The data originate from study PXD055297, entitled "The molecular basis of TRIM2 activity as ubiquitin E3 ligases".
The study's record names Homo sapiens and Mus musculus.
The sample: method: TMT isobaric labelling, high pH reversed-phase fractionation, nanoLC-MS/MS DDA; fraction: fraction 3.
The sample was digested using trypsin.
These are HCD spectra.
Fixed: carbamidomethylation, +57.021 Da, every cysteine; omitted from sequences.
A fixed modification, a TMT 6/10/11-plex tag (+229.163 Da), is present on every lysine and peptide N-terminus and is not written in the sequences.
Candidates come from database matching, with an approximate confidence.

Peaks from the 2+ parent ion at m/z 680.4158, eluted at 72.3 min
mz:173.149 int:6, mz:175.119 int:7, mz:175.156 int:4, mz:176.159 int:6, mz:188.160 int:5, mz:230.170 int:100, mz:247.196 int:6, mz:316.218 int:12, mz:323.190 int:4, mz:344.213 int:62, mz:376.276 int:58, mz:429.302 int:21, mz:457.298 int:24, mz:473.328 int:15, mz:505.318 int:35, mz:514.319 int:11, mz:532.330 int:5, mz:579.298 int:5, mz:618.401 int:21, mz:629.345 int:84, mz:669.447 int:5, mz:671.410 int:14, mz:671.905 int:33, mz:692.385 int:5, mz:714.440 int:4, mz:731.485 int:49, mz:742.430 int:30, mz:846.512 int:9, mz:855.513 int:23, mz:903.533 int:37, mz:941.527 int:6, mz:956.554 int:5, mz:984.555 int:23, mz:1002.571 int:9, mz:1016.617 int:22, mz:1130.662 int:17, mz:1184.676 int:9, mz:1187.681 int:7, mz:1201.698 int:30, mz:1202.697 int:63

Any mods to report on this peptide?
Negative.

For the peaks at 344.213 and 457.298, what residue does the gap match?
Observed 113.085, residue mass 113.084, matched to leucine or isoleucine (L/I).

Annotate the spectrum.
* 376.276 = y1 +K
* 505.318 = y2 +E
* 618.401 = y3 +L
* 731.485 = y4 +L
* 846.512 = y5 +D
* 903.533 = y6 +G
* 1016.617 = y7 +L
* 344.213 = b1 +N
* 457.298 = b2 +L
* 514.319 = b3 +G
* 629.345 = b4 +D
* 742.430 = b5 +L
* 855.513 = b6 +L
* 984.555 = b7 +E
* 316.218 = a1
* 429.302 = a2
* 671.410 = p-H2O^2
* 671.905 = p-NH3^2
* 230.170 = intact tag

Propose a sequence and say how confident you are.
1. NLGDLLEK (0.99)

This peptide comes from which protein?
Protein O-glucosyltransferase 3 (Poglut3, G5E897, Mus musculus), residues 415 to 422.